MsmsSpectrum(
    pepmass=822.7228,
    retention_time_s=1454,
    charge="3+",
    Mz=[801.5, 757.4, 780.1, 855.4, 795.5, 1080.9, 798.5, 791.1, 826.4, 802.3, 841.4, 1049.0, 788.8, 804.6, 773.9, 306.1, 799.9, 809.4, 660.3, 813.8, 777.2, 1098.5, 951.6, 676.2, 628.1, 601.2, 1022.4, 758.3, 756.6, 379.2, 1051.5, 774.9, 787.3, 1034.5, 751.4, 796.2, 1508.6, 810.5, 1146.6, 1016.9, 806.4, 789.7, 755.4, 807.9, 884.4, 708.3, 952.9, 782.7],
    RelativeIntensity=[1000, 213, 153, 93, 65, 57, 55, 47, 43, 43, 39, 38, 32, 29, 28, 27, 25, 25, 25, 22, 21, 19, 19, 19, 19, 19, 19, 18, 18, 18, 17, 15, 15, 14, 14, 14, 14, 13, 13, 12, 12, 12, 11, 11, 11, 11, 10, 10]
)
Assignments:
306.1: y2
660.3: y5
757.4: y6
826.4: b6
855.4: b14^2+
1080.9: b18^2+
809.4: b6-NH3
798.5: a6
758.3: y6 iso1
810.5: b6-NH3 iso1
Best hit: [+229.1629]-ENQGPAPQGM[+15.9949]IM[+15.9949]GHPPQEMR
Conf.: secure, 99%
Modified residues: a TMT 6/10/11-plex tag on the N-terminus, oxidation on M10 and oxidation on M12 | Elemental formula: C99[13C]4H165N30[15N]O33S3 | Calculated mass: 2465.1453 Da | Matched intensity: 23% | Backbone bonds with an ion: 4 of 19 | Neutral mass: 2465.147 Da | Order not shown by the fragments: E1-A6, P7-H14, P16-E18, M19-R20

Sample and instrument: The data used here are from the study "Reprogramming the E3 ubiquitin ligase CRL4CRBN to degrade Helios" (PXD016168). The sample material stems from Homo sapiens. Recorded for this sample: run type: fraction series; strain: Jurkat; material: cells; health: T-cell acute lymphoblastic leukemia cell line; time: 4 hours; tmt channels: vehicle (DMSO) x3, ALV1 1 µM, ALV2 1 µM; fraction: 7. The proteins were cleaved with trypsin. Fragmentation: CID; instrument: Orbitrap Fusion Lumos. Fragment masses are of low resolution, good to about 0.5 m/z.